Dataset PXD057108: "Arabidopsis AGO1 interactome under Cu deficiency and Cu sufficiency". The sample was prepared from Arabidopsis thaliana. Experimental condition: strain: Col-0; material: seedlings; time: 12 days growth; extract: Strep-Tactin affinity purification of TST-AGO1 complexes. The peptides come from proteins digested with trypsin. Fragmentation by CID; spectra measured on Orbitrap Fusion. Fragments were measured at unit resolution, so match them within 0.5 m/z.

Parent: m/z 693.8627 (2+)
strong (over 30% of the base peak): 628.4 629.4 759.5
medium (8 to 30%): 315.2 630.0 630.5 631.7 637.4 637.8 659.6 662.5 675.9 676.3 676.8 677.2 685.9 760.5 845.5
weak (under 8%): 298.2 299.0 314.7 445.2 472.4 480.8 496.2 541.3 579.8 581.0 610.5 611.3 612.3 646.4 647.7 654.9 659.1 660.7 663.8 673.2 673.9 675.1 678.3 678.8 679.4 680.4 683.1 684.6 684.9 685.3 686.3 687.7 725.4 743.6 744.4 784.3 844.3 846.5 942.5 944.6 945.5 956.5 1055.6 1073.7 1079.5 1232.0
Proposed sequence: WQISEDPSLRR
Estimated probability: 0.90
Runners-up: none found
Chemical formula: C60H95N19O19 | Explained intensity: 32% | Bond coverage: 3 of 10 | Order not fixed by the main ion series: W1-Q2, I3-E5, P7-R11
Fragment assignments: 628.4 (y5), 759.5 (b6), 760.5 (b6 13C), 315.2 (b2), 725.4 (y6-18), 743.6 (y6), 298.2 (b2-17), 610.5 (y5-18), 942.5 (y8-17), 1055.6 (y9-17)